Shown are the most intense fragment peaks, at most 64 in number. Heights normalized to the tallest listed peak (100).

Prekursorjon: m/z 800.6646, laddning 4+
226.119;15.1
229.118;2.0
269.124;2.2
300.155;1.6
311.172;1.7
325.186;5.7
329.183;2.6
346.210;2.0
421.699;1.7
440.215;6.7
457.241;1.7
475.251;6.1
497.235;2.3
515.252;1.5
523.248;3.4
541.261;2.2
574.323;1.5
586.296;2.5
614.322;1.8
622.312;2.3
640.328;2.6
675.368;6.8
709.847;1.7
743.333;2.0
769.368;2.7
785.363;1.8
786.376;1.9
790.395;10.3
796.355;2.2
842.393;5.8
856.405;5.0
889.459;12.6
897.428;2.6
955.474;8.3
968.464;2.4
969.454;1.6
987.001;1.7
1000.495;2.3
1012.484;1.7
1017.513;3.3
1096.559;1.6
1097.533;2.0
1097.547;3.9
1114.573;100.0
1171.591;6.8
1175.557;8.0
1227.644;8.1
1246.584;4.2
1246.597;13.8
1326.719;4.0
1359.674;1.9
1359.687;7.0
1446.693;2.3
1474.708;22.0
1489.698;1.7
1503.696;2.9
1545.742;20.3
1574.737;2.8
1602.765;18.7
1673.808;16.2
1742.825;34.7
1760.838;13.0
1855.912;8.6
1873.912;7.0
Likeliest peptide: (cam)-VPGHDHAAIGYALDAGASIVIPQVDTVEQAK (0.75); something else (0.25)
Ions assigned:
226.119;15.1 = internal-PQ
229.118;2.0 = internal-LD
269.124;2.2 = ?
300.155;1.6 = internal-ALD
311.172;1.7 = b3+
325.186;5.7 = internal-PQV
329.183;2.6 = y3-NH3+
346.210;2.0 = y3+
421.699;1.7 = b8++
440.215;6.7 = internal-PQVD
457.241;1.7 = y4-H2O+
475.251;6.1 = y4+
497.235;2.3 = ?
515.252;1.5 = ?
523.248;3.4 = ?
541.261;2.2 = internal-PQVDT
574.323;1.5 = y5+
586.296;2.5 = ?
614.322;1.8 = y11++
622.312;2.3 = ?
640.328;2.6 = internal-PQVDTV
675.368;6.8 = y6+
709.847;1.7 = ?
743.333;2.0 = ?
769.368;2.7 = ?
785.363;1.8 = ?
786.376;1.9 = ?
790.395;10.3 = y7+
796.355;2.2 = ?
842.393;5.8 = b8+
856.405;5.0 = ?
889.459;12.6 = y8+
897.428;2.6 = ?
955.474;8.3 = b9+
968.464;2.4 = ?
969.454;1.6 = ?
987.001;1.7 = b20++
1000.495;2.3 = y9-NH3+
1012.484;1.7 = b10+
1017.513;3.3 = y9+
1096.559;1.6 = y10-H2O+
1097.533;2.0 = ?
1097.547;3.9 = y10-NH3+
1114.573;100.0 = y10+
1171.591;6.8 = ?
1175.557;8.0 = b11+
1227.644;8.1 = y11+
1246.584;4.2 = ?
1246.597;13.8 = b12+
1326.719;4.0 = y12+
1359.674;1.9 = b13+
1359.687;7.0 = ?
1446.693;2.3 = ?
1474.708;22.0 = b14+
1489.698;1.7 = ?
1503.696;2.9 = ?
1545.742;20.3 = b15+
1574.737;2.8 = ?
1602.765;18.7 = b16+
1673.808;16.2 = b17+
1742.825;34.7 = b18-H2O+
1760.838;13.0 = b18+
1855.912;8.6 = b19-H2O+
1873.912;7.0 = b19+

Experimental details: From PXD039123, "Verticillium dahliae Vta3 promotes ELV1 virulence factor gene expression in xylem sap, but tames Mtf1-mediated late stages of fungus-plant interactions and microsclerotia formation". Species sampled: Verticillium dahliae JR2. Sample details: strain: JR2; material: mycelium; medium: potato dextrose medium; time: 5 days growth; extract: GFP-Trap pull-down eluate. Protease used: trypsin. The experiment used Q Exactive HF as its mass spectrometer. The peak lists were processed by MaxQuant, which moves fragments of known charge to their 1+ m/z.